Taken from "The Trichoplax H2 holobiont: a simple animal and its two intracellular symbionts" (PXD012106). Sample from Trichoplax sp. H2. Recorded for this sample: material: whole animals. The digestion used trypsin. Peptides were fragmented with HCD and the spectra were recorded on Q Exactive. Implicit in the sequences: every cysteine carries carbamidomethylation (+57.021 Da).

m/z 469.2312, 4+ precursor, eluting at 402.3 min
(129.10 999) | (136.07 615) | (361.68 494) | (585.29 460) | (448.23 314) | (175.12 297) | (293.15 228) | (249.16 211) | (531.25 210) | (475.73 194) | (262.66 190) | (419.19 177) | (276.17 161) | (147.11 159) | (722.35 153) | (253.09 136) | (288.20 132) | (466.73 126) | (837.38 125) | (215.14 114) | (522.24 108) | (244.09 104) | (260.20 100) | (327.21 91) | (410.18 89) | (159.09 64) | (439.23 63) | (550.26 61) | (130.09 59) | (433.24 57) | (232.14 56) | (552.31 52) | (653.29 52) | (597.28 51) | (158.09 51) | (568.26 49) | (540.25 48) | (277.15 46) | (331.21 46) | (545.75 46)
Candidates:
1. FKYLENELDHHCIR - 0.99
Molecular formula: C83H124N24O24S
Precursor mass error: +0.8 ppm
Backbone bonds with an ion: 12 of 13
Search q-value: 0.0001
Precursor neutral mass: 1872.896 Da
Assignments: 136.07 (imm(Y)); 158.09 (y1-NH3); 175.12 (y1); 244.09 (internal EN); 249.16 (internal YL-CO); 253.09 (internal DH); 276.17 (b2); 277.15 (internal YL); 288.20 (y2); 293.15 (y4(2+)); 361.68 (y5(2+)); 410.18 (y6-H2O(2+)); 419.19 (y6(2+)); 439.23 (b3); 448.23 (y3); 466.73 (y7-H2O(2+)); 475.73 (y7(2+)); 531.25 (y8-H2O(2+)); 540.25 (y8(2+)); 552.31 (b4); 568.26 (y4-NH3); 585.29 (y4); 597.28 (y9(2+)); 653.29 (y10-NH3(2+)); 722.35 (y5); 837.38 (y6)